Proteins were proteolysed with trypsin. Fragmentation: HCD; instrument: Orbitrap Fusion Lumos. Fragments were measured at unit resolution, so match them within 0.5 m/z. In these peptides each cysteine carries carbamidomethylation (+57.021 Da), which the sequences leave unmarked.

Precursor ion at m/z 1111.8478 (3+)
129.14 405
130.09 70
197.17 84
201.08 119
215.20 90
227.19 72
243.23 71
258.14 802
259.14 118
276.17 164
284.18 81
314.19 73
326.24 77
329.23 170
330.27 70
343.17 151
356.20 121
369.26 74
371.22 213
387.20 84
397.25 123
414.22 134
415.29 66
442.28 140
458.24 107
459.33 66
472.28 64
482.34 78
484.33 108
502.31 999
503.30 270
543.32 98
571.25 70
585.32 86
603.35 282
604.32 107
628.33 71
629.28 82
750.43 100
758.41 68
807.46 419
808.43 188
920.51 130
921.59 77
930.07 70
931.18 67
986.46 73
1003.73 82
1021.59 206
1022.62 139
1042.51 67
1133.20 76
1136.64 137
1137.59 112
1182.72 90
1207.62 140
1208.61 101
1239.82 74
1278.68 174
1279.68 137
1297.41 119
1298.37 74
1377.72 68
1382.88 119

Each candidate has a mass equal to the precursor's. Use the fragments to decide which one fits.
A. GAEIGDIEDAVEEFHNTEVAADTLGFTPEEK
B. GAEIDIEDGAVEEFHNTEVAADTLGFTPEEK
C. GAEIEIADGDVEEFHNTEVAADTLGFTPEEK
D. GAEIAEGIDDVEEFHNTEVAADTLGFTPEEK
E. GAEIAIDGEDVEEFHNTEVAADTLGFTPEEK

D, that is, GAEIAEGIDDVEEFHNTEVAADTLGFTPEEK. In terms of matched b and y ions, the counts are 18 for A, 17 for B, 18 for C, 21 for D and 19 for E.

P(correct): 99%
Fragment annotation: 129.14 -> b2; 258.14 -> b3; 276.17 -> y2; 371.22 -> b4; 387.20 -> y3-H2O; 442.28 -> b5; 484.33 -> y4-H2O; 502.31 -> y4; 503.30 -> y4 isotope; 543.32 -> a6; 571.25 -> b6; 585.32 -> y5-H2O; 603.35 -> y5; 604.32 -> y5 isotope; 628.33 -> b7; 750.43 -> y6; 807.46 -> y7; 808.43 -> y7 isotope; 920.51 -> y8; 921.59 -> y8 isotope; 930.07 -> y17++; 1003.73 -> y18++; 1021.59 -> y9; 1022.62 -> y9 isotope; 1042.51 -> a11; 1136.64 -> y10; 1137.59 -> y10 isotope; 1207.62 -> y11; 1208.61 -> y11 isotope; 1239.82 -> y22++; 1278.68 -> y12; 1279.68 -> y12 isotope; 1297.41 -> y23++; 1377.72 -> y13